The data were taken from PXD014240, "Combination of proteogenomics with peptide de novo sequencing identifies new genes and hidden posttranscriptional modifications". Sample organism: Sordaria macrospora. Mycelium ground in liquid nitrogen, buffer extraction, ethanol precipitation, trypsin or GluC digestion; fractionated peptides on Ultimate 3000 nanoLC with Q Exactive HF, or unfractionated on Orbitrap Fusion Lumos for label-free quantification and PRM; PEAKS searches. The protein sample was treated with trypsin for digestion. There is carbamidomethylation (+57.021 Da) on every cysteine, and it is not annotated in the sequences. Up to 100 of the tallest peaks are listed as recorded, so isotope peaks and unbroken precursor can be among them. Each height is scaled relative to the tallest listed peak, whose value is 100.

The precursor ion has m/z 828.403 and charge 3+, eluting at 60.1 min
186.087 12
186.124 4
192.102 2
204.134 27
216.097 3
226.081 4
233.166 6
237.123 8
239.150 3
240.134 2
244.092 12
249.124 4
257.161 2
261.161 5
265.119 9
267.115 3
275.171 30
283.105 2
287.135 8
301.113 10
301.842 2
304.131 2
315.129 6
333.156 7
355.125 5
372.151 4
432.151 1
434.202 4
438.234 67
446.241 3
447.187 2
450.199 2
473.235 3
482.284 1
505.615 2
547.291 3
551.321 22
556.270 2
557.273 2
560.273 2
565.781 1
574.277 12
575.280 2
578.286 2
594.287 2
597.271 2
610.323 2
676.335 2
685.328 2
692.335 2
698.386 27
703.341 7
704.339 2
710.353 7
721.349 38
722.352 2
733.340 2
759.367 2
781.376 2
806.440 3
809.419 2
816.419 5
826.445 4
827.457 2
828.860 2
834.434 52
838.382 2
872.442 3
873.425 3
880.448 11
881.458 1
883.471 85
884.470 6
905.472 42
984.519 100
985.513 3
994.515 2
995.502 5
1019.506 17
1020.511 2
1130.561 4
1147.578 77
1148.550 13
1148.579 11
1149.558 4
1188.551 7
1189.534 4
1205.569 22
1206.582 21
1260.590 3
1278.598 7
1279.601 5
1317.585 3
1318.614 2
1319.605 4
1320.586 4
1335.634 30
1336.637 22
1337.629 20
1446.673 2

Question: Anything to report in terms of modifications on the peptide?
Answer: No, none to report.

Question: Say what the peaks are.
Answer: 186.087 = internal AN, 186.124 = y2-H2O+, 204.134 = y2+, 216.097 = internal QS, 226.081 = internal NE-H2O, 233.166 = internal FI-CO, 237.123 = b4++, 239.150 = b2-H2O+, 240.134 = b2-NH3+, 244.092 = internal NE, 249.124 = internal TF, 257.161 = b2+, 261.161 = internal FI, 265.119 = internal YT, 275.171 = y3+, 283.105 = internal NEG-H2O, 287.135 = internal TGQ, 301.113 = internal NEG, 315.129 = internal ANE, 333.156 = internal GQF, 372.151 = internal ANEG, 432.151 = internal NEGM, 434.202 = internal TGQF, 438.234 = y4+, 446.241 = internal FIAN, 450.199 = internal YTGQ, 473.235 = b4+, 551.321 = y5+, 556.270 = b5-H2O+, 557.273 = b5-H2O+ M+1, 565.781 = b10-H2O++, 574.277 = b5+, 575.280 = b5+ M+1, 594.287 = b11-H2O++, 698.386 = y6+, 703.341 = b6-H2O+, 704.339 = b6-H2O+ M+1, 721.349 = b6+, 722.352 = b6+ M+1, 806.440 = a7+, 809.419 = y7-NH3+, 816.419 = b7-H2O+, 826.445 = y7+, 834.434 = b7+, 883.471 = y8+, 884.470 = y8+ M+1, 905.472 = b8+, 984.519 = y9+, 985.513 = y9+ M+1, 1019.506 = b9+, 1020.511 = b9+ M+1, 1147.578 = y10+, 1148.550 = b10+, 1148.579 = y10+ M+1, 1149.558 = b10+ M+1, 1188.551 = b11-NH3+, 1205.569 = b11+, 1206.582 = b11+ M+1, 1318.614 = b12-H2O+, 1319.605 = b12-NH3+, 1335.634 = y12+, 1336.637 = y12+ M+1, 1337.629 = y12+ M+2, 1446.673 = y13-H2O+

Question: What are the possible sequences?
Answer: KQSETFIANEGMYTGQFIYAGK
Estimated probability: 0.99

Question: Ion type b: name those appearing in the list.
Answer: b2, b4, b5, b6, b7, b8, b9, b10 and b11.

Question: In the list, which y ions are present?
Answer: y2, y3, y4, y5, y6, y7, y8, y9, y10 and y12.

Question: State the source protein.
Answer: 60S ribosomal protein L2 (SMACR_08848, A0A8S8ZX45), residues 71 to 92.

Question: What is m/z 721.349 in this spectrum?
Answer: The ion at m/z 721.349 is b6+, corresponding to the first 6 residues (KQSETF), charge 1+.